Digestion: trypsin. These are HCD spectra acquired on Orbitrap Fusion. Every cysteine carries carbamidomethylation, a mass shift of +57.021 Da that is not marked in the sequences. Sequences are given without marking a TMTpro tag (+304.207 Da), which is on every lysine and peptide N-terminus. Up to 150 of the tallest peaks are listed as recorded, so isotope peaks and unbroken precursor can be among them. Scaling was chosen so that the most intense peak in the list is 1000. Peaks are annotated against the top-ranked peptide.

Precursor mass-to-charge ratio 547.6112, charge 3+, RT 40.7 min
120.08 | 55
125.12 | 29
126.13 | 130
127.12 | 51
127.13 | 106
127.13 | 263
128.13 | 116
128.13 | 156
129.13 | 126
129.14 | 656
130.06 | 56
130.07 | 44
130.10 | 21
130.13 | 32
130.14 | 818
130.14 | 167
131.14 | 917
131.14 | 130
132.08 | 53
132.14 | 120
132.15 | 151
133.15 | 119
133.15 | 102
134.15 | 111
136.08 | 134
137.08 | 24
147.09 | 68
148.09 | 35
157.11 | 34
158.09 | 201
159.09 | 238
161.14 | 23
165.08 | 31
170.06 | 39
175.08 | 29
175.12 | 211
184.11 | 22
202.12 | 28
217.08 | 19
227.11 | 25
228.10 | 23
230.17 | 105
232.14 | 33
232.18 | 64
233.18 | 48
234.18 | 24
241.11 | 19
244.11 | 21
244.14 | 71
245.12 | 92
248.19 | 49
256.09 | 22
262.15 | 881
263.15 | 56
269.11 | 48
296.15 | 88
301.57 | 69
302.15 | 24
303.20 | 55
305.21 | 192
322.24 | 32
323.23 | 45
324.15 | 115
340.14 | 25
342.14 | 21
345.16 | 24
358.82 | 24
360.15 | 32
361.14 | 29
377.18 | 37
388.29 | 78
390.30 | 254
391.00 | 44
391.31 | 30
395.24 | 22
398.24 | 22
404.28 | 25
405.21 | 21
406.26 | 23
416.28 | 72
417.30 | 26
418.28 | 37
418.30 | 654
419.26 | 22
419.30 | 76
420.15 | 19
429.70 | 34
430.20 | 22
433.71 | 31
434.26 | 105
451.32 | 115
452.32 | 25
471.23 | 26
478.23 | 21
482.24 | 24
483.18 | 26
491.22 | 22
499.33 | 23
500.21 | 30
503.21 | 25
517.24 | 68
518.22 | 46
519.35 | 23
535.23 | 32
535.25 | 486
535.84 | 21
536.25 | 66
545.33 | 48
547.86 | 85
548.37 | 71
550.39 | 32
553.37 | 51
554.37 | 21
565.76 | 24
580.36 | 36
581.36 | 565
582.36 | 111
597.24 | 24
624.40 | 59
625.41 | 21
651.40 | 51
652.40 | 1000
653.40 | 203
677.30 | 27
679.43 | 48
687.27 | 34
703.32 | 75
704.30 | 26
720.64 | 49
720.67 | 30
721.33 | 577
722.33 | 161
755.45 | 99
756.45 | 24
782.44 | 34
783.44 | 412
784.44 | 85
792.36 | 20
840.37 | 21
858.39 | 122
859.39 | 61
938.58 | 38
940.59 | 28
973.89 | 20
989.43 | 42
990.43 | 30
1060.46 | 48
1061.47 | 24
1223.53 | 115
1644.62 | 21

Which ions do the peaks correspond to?
175.12 y1, 262.15 y2, 377.18 y3, 478.23 y4, 535.25 y5, 721.33 y6, 858.39 y7, 429.70 y7^2, 989.43 y8, 1060.46 y9, 1223.53 y10, 418.30 b1, 581.36 b2, 652.40 b3, 783.44 b4, 157.11 y1-18, 158.09 y1-17, 244.14 y2-18, 245.12 y2-17, 360.15 y3-17, 517.24 y5-18, 518.22 y5-17, 703.32 y6-18, 704.30 y6-17, 840.37 y7-18, 390.30 a1, 553.37 a2, 624.40 a3, 755.45 a4, 217.08 int TD, 241.11 int MH-28, 244.11 int WG, 269.11 int MH, 296.15 int HW-28, 324.15 int HW, 340.14 int AMH, 345.16 int WGT, 361.14 int GTDS, 503.21 int YAMH, 136.08 Imm-Y, 159.09 Imm-W, 305.21 tag ion, 126.13 tag reporter, 127.12 tag reporter, 127.13 tag reporter, 127.13 tag reporter, 128.13 tag reporter, 128.13 tag reporter, 129.13 tag reporter, 129.14 tag reporter, 130.13 tag reporter, 130.14 tag reporter, 130.14 tag reporter, 131.14 tag reporter, 131.14 tag reporter, 132.14 tag reporter, 132.15 tag reporter, 133.15 tag reporter, 133.15 tag reporter, 134.15 tag reporter, 137.08 Imm-Y M+1, 263.15 y2 M+1, 391.31 a1 M+1, 419.30 b1 M+1, 430.20 y7^2 M+1, 536.25 y5 M+1, 554.37 a2 M+1, 582.36 b2 M+1, 625.41 a3 M+1, 653.40 b3 M+1, 722.33 y6 M+1, 756.45 a4 M+1, 784.44 b4 M+1, 859.39 y7 M+1, 990.43 y8 M+1, 1061.47 y9 M+1

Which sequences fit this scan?
* IYAMHWGTDSR | 99%

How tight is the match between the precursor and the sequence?
The deviation from the calculated m/z of 547.6107 is +1.0 ppm.